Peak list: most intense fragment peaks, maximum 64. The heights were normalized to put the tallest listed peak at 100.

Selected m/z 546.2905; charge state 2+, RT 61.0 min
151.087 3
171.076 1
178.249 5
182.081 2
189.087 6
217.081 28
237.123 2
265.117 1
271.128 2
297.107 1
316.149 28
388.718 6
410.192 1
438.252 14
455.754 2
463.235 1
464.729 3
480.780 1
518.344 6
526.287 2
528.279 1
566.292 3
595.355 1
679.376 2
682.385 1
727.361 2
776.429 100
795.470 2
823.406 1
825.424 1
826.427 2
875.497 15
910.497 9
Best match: SEVPIRLDY (confident)
Molecular formula: C49H78N12O16 | Theoretical neutral mass: 1090.5659 Da | Matched intensity: 87% | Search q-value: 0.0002 | Precursor neutral mass: 1090.566 Da | Residues whose order the peaks leave open: S1-E2
What each peak is: 182.081 = y1 | 297.107 = y2 | 410.192 = y3 | 566.292 = y4 | 679.376 = y5 | 776.429 = y6 | 388.718 = y6^2 | 875.497 = y7 | 438.252 = y7^2 | 217.081 = b2 | 316.149 = b3 | 526.287 = b5 | 682.385 = b6 | 795.470 = b7 | 910.497 = b8 | 455.754 = b8^2 | 189.087 = a2 | 595.355 = internal PIRLD

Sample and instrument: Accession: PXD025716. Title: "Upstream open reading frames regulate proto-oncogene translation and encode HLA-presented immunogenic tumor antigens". organism=Homo sapiens. Recorded for this sample: material: CD34-enriched hematopoietic progenitor cells from mobilized blood; clinical group: benign (no hematological malignancy); extract: HLA class I peptides (W6/32 immunoaffinity); method: nano-LC-MS/MS, Orbitrap Fusion Lumos, CID, positive. Digestion: none; peptides measured without protease treatment. Dissociation method: CID.